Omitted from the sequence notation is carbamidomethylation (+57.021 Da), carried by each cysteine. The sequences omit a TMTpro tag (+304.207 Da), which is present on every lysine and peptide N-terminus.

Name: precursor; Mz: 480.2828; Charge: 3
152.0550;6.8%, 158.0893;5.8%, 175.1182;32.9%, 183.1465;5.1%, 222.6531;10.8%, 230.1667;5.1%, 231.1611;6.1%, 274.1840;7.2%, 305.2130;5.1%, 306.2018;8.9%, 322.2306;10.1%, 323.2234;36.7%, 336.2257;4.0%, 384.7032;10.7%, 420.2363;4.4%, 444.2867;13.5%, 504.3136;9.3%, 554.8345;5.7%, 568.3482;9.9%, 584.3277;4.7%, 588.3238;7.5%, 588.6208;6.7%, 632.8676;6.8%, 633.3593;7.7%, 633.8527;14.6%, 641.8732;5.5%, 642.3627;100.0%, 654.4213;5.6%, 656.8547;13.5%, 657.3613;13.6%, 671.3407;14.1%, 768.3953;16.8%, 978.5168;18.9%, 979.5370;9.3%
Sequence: RPLPPAAQER [0.99]
Mods: only the fixed ones; Explained intensity: 29%; Cleavages seen: 6 of 9; From protein: Thymidylate synthase (TYMS, P04818); Position in protein: 11-20; Taxon: Homo sapiens; Order taken from the database: P2-L3, P5-A7
Assigned peaks: 158.09 -> y1-NH3, 175.12 -> y1, 231.16 -> b1++, 305.21 -> cleaved tag, 336.23 -> b3++, 384.70 -> y7++, 504.31 -> b7++, 568.35 -> b8++, 632.87 -> b9++, 654.42 -> b3-NH3, 671.34 -> y6, 768.40 -> y7

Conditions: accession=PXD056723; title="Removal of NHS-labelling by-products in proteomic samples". Species listed for the study: Homo sapiens and Bos taurus. The study develops a post-labelling treatment to reverse over-labelling of serine, threonine and tyrosine residues by NHS-ester isobaric (TMT) reagents, aiming to improve identification and quantitation. A BSA/casein digest was treated with methanol, ammonium hydroxide, hydroxylamine or methylamine, and TMTpro-labelled Expi293 human cell peptides were quenched with Tris, hydroxylamine or methylamine, then pooled and phospho-enriched to test compatibility with phosphopeptides. The sample: strain: Expi293; material: cell line tryptic peptides; treatment: Tris quench. Protease: trypsin. Tandem mass spectra were obtained on Orbitrap Ascend by means of HCD fragmentation.